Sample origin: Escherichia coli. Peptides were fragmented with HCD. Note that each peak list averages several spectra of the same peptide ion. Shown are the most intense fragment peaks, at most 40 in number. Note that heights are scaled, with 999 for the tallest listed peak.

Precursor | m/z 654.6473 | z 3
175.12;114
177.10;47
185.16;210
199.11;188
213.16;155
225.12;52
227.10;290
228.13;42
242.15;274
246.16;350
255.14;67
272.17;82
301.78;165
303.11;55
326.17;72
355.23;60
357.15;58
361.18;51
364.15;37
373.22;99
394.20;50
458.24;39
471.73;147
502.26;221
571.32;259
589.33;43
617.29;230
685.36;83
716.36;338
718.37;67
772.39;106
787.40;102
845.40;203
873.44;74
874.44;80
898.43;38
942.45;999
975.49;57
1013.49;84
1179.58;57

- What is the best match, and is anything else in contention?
  1. LQISFEC(+57.02)AAPEVDETPR, secure

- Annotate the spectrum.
  175.12	y1
272.17	y2
373.22	y3
502.26	y4
617.29	y5
716.36	y6
845.40	y7
942.45	y8
471.73	y8(2+)
1013.49	y9
242.15	b2
355.23	b3
589.33	b5
718.37	b6
255.14	y2-17
225.12	b2-17
571.32	b5-18
199.11	int TP
227.10	int PE
303.11	int C(+57.02)AA
326.17	int PEV
364.15	int SFE

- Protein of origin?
  7-methyl-GTP pyrophosphatase (yceF, P0A729), residues 20 to 36.

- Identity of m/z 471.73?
  m/z 471.73 corresponds to y8(2+), i.e. the last 8 residues (PEVDETPR), charge 2+.